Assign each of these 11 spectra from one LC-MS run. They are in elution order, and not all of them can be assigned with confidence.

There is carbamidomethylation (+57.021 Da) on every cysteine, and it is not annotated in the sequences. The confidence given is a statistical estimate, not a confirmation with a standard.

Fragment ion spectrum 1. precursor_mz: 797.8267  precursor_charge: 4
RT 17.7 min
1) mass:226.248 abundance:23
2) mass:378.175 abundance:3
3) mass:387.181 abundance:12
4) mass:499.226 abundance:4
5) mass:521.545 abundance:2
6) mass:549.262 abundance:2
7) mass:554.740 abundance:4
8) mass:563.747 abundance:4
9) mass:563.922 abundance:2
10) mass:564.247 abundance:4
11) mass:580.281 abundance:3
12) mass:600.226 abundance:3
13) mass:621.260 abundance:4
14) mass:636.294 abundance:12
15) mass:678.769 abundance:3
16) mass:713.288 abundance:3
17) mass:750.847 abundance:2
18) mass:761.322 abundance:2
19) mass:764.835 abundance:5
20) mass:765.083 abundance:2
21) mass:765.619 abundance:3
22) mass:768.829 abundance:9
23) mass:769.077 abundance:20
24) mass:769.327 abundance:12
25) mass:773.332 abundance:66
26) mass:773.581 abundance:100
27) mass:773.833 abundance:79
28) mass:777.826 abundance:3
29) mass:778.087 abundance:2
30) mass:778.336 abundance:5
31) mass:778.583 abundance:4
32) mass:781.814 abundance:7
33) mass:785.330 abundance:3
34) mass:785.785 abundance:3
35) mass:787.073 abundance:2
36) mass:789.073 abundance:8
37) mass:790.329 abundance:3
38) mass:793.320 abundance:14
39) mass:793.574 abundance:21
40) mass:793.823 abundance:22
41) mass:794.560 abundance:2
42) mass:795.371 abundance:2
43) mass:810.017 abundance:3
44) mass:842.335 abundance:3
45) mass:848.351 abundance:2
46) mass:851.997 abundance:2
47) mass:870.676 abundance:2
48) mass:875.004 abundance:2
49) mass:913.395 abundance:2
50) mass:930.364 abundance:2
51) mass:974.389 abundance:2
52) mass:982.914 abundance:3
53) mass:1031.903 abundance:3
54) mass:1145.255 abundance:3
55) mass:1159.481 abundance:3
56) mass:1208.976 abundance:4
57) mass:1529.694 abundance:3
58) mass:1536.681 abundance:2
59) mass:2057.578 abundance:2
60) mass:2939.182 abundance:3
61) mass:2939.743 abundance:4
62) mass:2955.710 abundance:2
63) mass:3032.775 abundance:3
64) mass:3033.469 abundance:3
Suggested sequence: (pyro)-QPNTRPHGSGSTSTHHS(ph)DDESHHSGTSER
Certainty: 0.85
Next best: none in contention
Annotation: [(773.581, "precursor-H3PO4 4+ isotope"), (773.833, "precursor-H3PO4 4+ 2nd isotope"), (773.332, "precursor-H3PO4 4+"), (793.823, "precursor-NH3 4+ isotope"), (793.574, "precursor-NH3 4+"), (793.320, "precursor-H2O 4+"), (636.294, "y6"), (387.181, "y7 2+"), (781.814, "y14-H3PO4 2+"), (564.247, "y10 2+ isotope"), (554.740, "y10-H2O 2+"), (621.260, "y11 2+"), (499.226, "y9 2+"), (563.747, "y10 2+"), (1031.903, "b19 2+"), (982.914, "b19-H3PO4 2+"), (1159.481, "b22-H3PO4 2+"), (580.281, "b5"), (678.769, "y12 2+"), (713.288, "y13-H3PO4 2+"), (378.175, "y7-H2O 2+"), (974.389, "b18 2+"), (549.262, "y5")]

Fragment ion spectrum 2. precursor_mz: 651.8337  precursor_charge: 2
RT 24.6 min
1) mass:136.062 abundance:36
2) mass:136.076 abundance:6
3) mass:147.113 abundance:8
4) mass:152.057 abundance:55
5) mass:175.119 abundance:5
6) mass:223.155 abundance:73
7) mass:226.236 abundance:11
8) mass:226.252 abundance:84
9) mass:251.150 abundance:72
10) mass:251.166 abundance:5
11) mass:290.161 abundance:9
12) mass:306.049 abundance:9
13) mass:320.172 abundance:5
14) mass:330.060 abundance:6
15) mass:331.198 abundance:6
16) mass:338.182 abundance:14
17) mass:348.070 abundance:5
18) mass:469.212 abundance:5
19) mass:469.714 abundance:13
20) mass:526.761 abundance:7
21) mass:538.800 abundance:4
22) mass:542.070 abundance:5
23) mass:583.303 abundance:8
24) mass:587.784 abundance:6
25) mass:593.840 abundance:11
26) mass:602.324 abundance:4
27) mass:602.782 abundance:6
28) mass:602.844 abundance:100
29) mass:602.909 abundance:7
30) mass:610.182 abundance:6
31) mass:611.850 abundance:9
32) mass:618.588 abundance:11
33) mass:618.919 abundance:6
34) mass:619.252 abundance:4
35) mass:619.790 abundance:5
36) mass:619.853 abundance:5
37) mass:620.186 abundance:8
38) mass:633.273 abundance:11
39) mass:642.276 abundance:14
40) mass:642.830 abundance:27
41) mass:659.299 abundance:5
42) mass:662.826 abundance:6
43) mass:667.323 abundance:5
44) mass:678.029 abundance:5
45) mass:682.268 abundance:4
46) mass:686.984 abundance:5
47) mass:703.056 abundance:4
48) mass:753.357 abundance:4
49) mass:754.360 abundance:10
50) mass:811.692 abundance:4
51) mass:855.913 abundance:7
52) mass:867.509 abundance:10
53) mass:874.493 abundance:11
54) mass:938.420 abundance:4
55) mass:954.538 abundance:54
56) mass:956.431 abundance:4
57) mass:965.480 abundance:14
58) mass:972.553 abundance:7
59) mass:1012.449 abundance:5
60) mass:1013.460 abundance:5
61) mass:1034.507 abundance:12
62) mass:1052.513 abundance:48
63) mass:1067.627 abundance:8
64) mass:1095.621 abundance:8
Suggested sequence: HISPTLRS(ph)PSK
Certainty: 0.80
Next best: HISPTLRSPS(ph)K, probability 0.10; HISPT(ph)LRSPSK, probability 0.10
The doubt is over which residue is modified.
Annotation (first sequence): [(602.844, "precursor-H3PO4 2+"), (223.155, "a2"), (251.150, "b2"), (954.538, "y9-H3PO4"), (1052.513, "y9"), (642.830, "precursor-H2O 2+"), (965.480, "y8"), (338.182, "b3"), (1034.507, "y9-H2O"), (874.493, "b8-H3PO4"), (867.509, "y8-H3PO4"), (1067.627, "y10-H3PO4"), (147.113, "y1"), (583.303, "y10 2+"), (526.761, "y9 2+"), (331.198, "y3"), (320.172, "b3-H2O")]

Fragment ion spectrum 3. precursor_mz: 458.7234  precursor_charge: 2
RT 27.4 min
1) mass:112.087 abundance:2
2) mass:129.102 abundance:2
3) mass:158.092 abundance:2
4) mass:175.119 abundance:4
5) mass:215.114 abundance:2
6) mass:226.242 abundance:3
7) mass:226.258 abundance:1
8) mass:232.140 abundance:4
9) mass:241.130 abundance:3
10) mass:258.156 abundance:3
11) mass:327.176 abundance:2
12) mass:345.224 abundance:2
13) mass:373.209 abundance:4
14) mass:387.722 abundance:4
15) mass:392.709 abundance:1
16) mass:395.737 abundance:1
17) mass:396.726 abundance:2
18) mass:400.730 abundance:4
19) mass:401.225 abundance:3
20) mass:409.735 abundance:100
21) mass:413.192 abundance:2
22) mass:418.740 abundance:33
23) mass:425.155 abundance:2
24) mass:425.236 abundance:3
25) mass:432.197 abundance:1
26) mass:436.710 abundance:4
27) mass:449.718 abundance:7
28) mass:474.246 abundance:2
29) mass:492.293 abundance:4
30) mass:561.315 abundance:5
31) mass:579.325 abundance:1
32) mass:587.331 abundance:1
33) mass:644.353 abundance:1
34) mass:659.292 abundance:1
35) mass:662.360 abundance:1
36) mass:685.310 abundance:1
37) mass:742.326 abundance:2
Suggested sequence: TRS(ph)FLGR
Certainty: 0.99
Next best: none in contention
Annotation: [(409.735, "precursor-H3PO4 2+"), (449.718, "precursor-H2O 2+"), (561.315, "y5-H3PO4"), (492.293, "y4"), (175.119, "y1"), (232.140, "y2"), (241.130, "b2-NH3"), (258.156, "b2"), (158.092, "y1-NH3"), (474.246, "b4-H3PO4"), (112.087, "imm R-NH3"), (215.114, "y2-NH3"), (425.155, "b3"), (345.224, "y3"), (327.176, "b3-H3PO4"), (742.326, "b6"), (685.310, "b5"), (644.353, "b6-H3PO4"), (587.331, "b5-H3PO4"), (659.292, "y5")]

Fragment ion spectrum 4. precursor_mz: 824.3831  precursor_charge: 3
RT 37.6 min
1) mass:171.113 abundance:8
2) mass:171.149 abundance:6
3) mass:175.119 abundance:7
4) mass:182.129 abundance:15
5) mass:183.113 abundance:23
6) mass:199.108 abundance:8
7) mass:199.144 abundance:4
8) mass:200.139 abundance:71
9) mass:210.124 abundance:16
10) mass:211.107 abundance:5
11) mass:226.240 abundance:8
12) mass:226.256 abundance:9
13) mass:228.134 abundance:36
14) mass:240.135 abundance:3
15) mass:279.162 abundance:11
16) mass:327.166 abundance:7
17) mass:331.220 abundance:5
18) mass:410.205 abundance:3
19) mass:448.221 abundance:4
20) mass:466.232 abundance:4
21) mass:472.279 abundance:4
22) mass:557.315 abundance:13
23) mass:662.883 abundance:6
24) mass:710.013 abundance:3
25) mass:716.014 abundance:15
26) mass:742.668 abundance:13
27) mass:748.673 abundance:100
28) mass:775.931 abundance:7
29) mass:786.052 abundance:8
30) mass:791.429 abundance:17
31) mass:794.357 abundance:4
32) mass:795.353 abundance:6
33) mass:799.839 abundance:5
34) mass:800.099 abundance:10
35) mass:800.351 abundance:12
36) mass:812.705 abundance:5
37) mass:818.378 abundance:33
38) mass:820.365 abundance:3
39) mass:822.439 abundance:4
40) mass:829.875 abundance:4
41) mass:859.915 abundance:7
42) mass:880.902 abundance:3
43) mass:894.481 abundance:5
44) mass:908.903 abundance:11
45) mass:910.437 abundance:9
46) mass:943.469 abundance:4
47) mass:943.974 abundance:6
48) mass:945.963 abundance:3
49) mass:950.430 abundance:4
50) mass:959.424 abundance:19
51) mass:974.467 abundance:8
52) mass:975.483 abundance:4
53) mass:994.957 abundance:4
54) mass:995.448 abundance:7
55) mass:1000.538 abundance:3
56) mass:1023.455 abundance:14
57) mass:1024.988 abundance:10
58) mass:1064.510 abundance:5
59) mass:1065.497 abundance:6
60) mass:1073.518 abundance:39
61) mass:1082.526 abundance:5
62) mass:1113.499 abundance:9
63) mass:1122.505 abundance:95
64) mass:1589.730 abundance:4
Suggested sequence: QVPTGATGTATYSGNAAQGT(ph)PERR
Certainty: 0.90
Next best: none in contention
Annotation: [(748.673, "y22 3+"), (1122.505, "y22 2+"), (200.139, "a2"), (1073.518, "y22-H3PO4 2+"), (228.134, "b2"), (818.378, "precursor-H2O 3+"), (959.424, "y18 2+"), (210.124, "b2-H2O"), (1023.455, "y20 2+"), (557.315, "y4"), (908.903, "y17 2+"), (279.162, "y4 2+"), (1024.988, "y21-H3PO4 2+"), (910.437, "y18-H3PO4 2+"), (1113.499, "y22-H2O 2+"), (974.467, "y20-H3PO4 2+"), (199.108, "int(PT)"), (171.113, "int(PT-CO)"), (859.915, "y17-H3PO4 2+"), (327.166, "int(PTGA)"), (175.119, "y1"), (795.353, "y6"), (331.220, "y2"), (211.107, "b2-NH3"), (794.357, "y14 2+"), (829.875, "y15 2+"), (950.430, "y18-H2O 2+"), (466.232, "b5-NH3"), (945.963, "y19-H3PO4 2+")]

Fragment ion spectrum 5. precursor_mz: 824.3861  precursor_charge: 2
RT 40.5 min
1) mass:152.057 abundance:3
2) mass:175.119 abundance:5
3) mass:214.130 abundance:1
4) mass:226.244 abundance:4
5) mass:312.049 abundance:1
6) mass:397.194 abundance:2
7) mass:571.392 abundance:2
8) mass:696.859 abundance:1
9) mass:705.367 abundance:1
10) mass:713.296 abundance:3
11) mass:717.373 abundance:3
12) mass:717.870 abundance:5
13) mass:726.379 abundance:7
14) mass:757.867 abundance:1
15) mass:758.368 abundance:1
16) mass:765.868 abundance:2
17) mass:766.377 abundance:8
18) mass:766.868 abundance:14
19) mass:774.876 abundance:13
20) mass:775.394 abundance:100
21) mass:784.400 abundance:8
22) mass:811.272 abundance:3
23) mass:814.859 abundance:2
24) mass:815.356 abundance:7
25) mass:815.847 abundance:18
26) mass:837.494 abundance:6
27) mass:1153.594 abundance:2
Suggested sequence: RGNS(ph)SNDHELGILR
Certainty: 0.90
Next best: none in contention
Annotation: [(775.394, "precursor-H3PO4 2+"), (837.494, "y7"), (175.119, "y1"), (713.296, "b7-H3PO4"), (811.272, "b7"), (397.194, "b4-H3PO4"), (571.392, "y5"), (1153.594, "y10"), (214.130, "b2")]

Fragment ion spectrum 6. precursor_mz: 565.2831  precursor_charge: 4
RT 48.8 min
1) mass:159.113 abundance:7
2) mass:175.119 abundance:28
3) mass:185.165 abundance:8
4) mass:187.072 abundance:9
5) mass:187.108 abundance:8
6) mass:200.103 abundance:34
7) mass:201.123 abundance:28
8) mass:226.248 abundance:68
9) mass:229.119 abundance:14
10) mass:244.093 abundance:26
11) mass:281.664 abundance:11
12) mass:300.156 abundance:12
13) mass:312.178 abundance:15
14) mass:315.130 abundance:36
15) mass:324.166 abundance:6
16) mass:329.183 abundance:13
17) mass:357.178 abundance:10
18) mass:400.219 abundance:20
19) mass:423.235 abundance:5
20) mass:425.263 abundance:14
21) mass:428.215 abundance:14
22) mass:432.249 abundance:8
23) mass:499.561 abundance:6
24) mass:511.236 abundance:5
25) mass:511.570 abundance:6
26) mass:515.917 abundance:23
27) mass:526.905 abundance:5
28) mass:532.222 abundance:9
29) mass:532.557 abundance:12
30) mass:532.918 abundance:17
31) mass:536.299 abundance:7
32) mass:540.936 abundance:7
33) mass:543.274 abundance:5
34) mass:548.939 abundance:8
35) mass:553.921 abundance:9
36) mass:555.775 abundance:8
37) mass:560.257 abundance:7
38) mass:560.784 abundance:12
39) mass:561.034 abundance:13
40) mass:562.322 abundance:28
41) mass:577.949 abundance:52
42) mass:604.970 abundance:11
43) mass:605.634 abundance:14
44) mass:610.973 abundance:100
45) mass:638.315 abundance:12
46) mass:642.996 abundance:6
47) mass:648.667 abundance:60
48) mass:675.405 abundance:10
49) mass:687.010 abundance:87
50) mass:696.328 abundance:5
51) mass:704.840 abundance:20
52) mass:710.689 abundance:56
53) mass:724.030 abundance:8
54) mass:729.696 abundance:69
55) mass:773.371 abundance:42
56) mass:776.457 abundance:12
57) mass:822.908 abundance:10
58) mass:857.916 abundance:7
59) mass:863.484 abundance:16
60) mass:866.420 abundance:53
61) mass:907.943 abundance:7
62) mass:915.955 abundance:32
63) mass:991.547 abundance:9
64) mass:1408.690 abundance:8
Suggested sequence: AGADIVSVHCEQQSTIHLHR
Certainty: 0.99
Next best: none in contention
Annotation: [(610.973, "y15 3+"), (687.010, "y17 3+"), (729.696, "y19 3+"), (648.667, "y16 3+"), (710.689, "y18 3+"), (866.420, "y14 2+"), (577.949, "y14 3+"), (773.371, "y12 2+"), (315.130, "b4"), (200.103, "b3"), (915.955, "y15 2+"), (562.322, "y4"), (201.123, "int(DI-CO)"), (175.119, "y1"), (244.093, "int(GAD)"), (515.917, "y12 3+"), (704.840, "y11 2+"), (400.219, "a5"), (863.484, "y7"), (312.178, "y2"), (425.263, "y3"), (428.215, "b5"), (229.119, "int(DI)"), (561.034, "precursor-H2O 4+ isotope"), (560.784, "precursor-H2O 4+"), (776.457, "y6"), (300.156, "int(ADI)"), (281.664, "y4 2+"), (357.178, "int(GADI)"), (675.405, "y5"), (822.908, "y13 2+"), (991.547, "y8"), (187.072, "int(AD)"), (187.108, "int(VS)"), (548.939, "y13 3+"), (432.249, "y7 2+"), (857.916, "y14-NH3 2+"), (159.113, "int(VS-CO)"), (324.166, "int(SVH)"), (696.328, "y11-NH3 2+"), (423.235, "int(VSVH)")]

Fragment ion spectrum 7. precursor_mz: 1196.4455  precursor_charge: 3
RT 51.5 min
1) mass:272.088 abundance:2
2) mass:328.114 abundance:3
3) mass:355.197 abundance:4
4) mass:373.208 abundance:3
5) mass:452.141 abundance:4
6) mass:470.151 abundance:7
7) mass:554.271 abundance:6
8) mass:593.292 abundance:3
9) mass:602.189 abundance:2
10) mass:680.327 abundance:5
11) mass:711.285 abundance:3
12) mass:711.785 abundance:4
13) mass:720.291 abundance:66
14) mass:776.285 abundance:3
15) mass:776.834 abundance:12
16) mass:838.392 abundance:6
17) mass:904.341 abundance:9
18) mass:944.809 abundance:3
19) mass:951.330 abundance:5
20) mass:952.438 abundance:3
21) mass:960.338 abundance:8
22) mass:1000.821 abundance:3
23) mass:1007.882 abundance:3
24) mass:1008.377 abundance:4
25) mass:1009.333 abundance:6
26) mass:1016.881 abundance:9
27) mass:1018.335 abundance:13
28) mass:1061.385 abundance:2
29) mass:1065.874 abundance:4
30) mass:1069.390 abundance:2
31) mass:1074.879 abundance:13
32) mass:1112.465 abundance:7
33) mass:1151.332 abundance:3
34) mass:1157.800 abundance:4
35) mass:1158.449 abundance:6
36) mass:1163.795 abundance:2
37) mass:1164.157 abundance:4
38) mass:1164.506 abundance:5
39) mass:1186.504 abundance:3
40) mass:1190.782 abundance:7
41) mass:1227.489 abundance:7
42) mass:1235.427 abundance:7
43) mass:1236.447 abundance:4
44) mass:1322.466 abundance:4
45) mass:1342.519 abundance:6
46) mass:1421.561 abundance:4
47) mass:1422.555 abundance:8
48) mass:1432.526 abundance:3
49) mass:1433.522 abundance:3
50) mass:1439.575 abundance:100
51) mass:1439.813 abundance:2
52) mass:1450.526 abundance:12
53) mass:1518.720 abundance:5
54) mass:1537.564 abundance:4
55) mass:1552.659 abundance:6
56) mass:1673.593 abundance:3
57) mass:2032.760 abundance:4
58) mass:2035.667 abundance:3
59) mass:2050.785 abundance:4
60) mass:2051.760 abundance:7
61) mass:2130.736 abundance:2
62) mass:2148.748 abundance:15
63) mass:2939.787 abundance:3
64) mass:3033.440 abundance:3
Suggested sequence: DSSGEHYQNGCSQSS(ph)DSEIPDDCNGTSGYEPK
Certainty: 0.65
Next best: DSSGEHYQNGCSQSSDS(ph)EIPDDCNGTSGYEPK, probability 0.30; DSSGEHYQNGCSQS(ph)SDSEIPDDCNGTSGYEPK, probability 0.05
The doubt is over which residue is modified.
Annotation (first sequence): [(1439.575, "y13"), (720.291, "y13 2+"), (2148.748, "b19"), (1018.335, "b18 2+"), (1074.879, "b19 2+"), (1450.526, "b13"), (776.834, "y14 2+"), (1016.881, "y18-H2O 2+"), (904.341, "b8"), (1422.555, "y13-NH3"), (1235.427, "b11"), (1227.489, "y11"), (1112.465, "y10"), (1190.782, "precursor-NH3 3+"), (1009.333, "b18-H2O 2+"), (1552.659, "y14"), (1342.519, "y12"), (838.392, "y8"), (680.327, "y6"), (1065.874, "b19-H2O 2+"), (1421.561, "y13-H2O"), (711.785, "y13-NH3 2+"), (2032.760, "y18-H2O"), (1537.564, "b14"), (1322.466, "b12"), (355.197, "y3-H2O"), (2050.785, "y18"), (2035.667, "b18"), (1433.522, "b13-NH3"), (711.285, "y13-H2O 2+"), (373.208, "y3"), (776.285, "b7"), (593.292, "y5"), (1432.526, "b13-H2O"), (944.809, "b17-H2O 2+"), (328.114, "int(PDD)"), (952.438, "y9"), (602.189, "int(PDDCN)"), (1163.795, "precursor-H3PO4 3+"), (272.088, "b3-H2O"), (1069.390, "y19 2+"), (2130.736, "b19-H2O")]

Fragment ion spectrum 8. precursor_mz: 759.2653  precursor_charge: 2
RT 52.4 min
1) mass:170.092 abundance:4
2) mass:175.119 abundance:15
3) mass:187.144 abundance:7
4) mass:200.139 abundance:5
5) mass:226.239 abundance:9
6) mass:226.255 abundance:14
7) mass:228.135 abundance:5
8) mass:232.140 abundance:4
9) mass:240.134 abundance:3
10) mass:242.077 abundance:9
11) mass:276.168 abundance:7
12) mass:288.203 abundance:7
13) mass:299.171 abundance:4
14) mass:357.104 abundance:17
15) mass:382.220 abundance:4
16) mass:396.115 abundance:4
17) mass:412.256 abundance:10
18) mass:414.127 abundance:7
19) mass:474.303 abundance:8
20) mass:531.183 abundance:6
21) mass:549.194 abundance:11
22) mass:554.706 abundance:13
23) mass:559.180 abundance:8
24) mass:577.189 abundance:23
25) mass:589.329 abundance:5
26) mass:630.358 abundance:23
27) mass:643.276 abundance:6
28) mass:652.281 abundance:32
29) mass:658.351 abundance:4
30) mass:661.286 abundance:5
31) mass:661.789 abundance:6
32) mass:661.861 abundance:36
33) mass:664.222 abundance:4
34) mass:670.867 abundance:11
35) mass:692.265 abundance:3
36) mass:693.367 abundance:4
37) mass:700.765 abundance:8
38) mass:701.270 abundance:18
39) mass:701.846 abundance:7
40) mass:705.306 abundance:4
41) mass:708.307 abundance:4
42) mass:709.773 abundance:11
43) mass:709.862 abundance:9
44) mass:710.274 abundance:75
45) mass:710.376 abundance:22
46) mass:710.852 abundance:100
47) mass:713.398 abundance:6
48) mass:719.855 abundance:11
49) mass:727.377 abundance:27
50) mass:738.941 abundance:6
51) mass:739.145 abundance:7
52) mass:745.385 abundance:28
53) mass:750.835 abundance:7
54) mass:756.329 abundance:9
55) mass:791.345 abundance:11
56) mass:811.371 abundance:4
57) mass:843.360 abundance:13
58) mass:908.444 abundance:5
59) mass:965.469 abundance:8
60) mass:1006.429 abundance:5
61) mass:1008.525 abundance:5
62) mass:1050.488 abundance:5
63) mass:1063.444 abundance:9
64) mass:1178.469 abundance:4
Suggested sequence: GS(ph)DDGYSS(ph)DSVLR
Certainty: 0.98
Next best: none in contention
Annotation: [(710.274, "precursor-H3PO4 2+"), (745.385, "y7-H3PO4"), (577.189, "b6-H3PO4"), (357.104, "b4-H3PO4"), (175.119, "y1"), (843.360, "y7"), (1063.444, "y9"), (242.077, "b3-H3PO4"), (756.329, "y6"), (474.303, "y4"), (965.469, "y9-H3PO4"), (414.127, "b5-H3PO4"), (288.203, "y2"), (1006.429, "y8"), (589.329, "y5"), (908.444, "y8-H3PO4"), (664.222, "b7-H3PO4"), (1178.469, "y10"), (658.351, "y6-H3PO4")]

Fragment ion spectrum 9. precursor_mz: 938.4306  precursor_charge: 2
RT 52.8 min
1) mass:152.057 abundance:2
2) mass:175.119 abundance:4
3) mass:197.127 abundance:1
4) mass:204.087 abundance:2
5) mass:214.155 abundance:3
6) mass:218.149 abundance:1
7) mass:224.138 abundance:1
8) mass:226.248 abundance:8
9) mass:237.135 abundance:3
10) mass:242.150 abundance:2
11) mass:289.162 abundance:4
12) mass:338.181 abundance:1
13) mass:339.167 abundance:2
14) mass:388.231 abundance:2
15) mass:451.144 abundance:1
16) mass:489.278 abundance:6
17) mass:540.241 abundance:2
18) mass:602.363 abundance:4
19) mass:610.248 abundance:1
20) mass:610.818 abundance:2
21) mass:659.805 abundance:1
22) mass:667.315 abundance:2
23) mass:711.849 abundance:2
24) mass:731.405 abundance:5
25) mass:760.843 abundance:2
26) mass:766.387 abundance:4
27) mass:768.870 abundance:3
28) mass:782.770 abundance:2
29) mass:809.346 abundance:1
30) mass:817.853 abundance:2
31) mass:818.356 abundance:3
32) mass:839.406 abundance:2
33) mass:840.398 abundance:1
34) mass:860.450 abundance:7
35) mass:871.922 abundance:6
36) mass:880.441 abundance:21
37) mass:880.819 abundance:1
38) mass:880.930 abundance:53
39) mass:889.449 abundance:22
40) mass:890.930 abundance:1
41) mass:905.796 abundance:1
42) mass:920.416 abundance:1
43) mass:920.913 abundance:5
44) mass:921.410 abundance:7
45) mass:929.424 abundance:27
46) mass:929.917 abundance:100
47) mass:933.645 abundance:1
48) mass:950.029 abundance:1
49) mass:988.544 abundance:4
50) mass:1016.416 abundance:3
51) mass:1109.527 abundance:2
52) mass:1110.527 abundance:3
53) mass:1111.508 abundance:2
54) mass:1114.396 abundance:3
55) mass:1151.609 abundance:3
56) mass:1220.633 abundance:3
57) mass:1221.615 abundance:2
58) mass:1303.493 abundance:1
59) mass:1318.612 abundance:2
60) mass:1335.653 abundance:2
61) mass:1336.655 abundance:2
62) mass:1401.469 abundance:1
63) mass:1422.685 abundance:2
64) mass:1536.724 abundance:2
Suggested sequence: QLNSDS(ph)YKEELTVNR
Certainty: 0.99
Next best: none in contention
Annotation: [(929.917, "precursor-NH3 2+"), (929.424, "precursor-H2O 2+"), (889.449, "precursor-H3PO4 2+"), (860.450, "y7"), (489.278, "y4"), (731.405, "y6"), (175.119, "y1"), (988.544, "y8"), (602.363, "y5"), (289.162, "y2"), (1151.609, "y9"), (1220.633, "y10-H3PO4"), (768.870, "y13-H3PO4 2+"), (1016.416, "b8"), (818.356, "y13 2+ isotope"), (214.155, "a2"), (1336.655, "y11-H3PO4 isotope"), (388.231, "y3"), (1335.653, "y11-H3PO4"), (339.167, "b3-NH3"), (1536.724, "y13-H3PO4"), (1422.685, "y12-H3PO4"), (242.150, "b2"), (817.853, "y13 2+"), (711.849, "y12-H3PO4 2+"), (610.818, "y10-H3PO4 2+"), (540.241, "b5-H2O"), (1318.612, "y10"), (760.843, "y12 2+"), (224.138, "b2-H2O"), (809.346, "y13-NH3 2+"), (338.181, "b3-H2O"), (659.805, "y10 2+")]

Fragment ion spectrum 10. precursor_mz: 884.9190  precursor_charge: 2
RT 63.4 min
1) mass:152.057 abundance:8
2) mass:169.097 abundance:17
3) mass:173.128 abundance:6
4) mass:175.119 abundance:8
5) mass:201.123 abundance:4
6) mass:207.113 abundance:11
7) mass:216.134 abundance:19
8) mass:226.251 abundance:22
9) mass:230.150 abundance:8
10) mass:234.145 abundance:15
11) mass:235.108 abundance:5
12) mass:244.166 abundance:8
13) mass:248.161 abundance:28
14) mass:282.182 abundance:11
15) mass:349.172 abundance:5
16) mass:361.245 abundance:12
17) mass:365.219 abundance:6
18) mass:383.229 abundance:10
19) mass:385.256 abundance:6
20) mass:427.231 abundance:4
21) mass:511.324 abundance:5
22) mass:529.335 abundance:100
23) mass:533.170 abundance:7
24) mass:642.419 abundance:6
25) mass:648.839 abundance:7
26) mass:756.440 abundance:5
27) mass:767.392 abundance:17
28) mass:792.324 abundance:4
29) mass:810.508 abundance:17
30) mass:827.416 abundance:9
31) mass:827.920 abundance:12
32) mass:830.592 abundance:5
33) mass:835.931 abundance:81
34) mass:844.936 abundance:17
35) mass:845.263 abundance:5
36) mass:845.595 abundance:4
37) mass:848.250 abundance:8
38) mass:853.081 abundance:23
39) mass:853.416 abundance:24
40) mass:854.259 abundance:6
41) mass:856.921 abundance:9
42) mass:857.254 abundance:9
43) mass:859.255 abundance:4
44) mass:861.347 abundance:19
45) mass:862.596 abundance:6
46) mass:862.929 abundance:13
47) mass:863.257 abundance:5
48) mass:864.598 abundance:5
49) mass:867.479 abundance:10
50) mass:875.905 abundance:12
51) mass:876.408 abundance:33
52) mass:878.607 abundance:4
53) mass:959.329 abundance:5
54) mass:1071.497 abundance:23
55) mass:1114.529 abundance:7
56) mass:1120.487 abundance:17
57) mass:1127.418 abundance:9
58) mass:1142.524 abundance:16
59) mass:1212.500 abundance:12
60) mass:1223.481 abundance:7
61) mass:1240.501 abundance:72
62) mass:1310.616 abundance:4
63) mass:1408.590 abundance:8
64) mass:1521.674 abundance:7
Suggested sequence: NNEDYRS(ph)PAIPALTK
Certainty: 0.98
Next best: none in contention
Annotation: [(529.335, "y5"), (835.931, "precursor-H3PO4 2+"), (1240.501, "b10"), (876.408, "precursor-NH3 2+"), (248.161, "y2"), (861.347, "b7-H3PO4"), (810.508, "y8"), (169.097, "int(PA)"), (1142.524, "b10-H3PO4"), (1212.500, "a10"), (361.245, "y3"), (875.905, "precursor-H2O 2+"), (282.182, "int(PAI)"), (383.229, "int(PALT)"), (1127.418, "b9"), (230.150, "y2-H2O"), (1408.590, "b12"), (1521.674, "b13"), (648.839, "y11 2+"), (1223.481, "b10-NH3"), (642.419, "y6"), (959.329, "b7"), (511.324, "y5-H2O"), (1310.616, "b12-H3PO4"), (792.324, "b6")]

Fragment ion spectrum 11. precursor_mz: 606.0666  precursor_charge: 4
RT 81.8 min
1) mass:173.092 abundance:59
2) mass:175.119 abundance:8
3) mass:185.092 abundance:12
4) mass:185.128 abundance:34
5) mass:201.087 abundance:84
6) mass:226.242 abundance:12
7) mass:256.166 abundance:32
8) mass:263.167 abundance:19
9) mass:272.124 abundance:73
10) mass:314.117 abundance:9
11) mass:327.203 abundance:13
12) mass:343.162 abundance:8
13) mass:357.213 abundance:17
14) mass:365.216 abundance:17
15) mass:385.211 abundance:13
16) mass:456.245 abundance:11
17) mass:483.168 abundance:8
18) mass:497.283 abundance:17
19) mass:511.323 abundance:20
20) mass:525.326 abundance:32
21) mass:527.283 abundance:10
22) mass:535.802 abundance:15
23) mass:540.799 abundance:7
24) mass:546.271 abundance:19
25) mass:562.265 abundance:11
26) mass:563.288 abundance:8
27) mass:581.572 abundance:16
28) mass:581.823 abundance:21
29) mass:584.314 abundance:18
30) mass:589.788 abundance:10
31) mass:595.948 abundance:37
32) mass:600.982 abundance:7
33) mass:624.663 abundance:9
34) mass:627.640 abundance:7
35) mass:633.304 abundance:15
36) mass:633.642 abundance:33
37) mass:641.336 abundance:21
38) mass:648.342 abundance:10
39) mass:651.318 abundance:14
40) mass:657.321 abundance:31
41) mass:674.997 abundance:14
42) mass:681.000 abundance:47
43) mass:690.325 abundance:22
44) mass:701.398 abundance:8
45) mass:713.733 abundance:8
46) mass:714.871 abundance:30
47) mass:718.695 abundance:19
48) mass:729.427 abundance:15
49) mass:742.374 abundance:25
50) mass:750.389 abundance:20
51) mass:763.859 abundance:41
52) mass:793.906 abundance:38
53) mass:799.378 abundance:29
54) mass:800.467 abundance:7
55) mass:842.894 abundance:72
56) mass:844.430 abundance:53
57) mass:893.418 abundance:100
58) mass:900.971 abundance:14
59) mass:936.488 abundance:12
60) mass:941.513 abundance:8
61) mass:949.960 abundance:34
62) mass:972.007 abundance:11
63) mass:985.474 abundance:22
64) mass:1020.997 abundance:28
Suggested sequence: SPSFSVKPELS(ph)IKPDPESLKR
Certainty: 0.55
Next best: SPSFS(ph)VKPELSIKPDPESLKR, probability 0.25
The doubt is over which residue is modified.
Annotation (first sequence): [(272.124, "b3"), (581.823, "precursor-H3PO4 4+ isotope"), (365.216, "y6 2+"), (581.572, "precursor-H3PO4 4+"), (729.427, "y6"), (185.092, "b2"), (175.119, "y1"), (941.513, "y8")]

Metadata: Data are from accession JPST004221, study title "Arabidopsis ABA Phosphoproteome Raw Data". Sample organism: Arabidopsis thaliana. Sample conditions: strain: Col-0; genotype: wild type; material: shoot; treatment: abscisic acid (ABA); dose: 50 µM; time: 90 min; extract: phosphopeptide enrichment (HAMMOC). Protease: trypsin. Note that the data were acquired on Q Exactive with HCD fragmentation.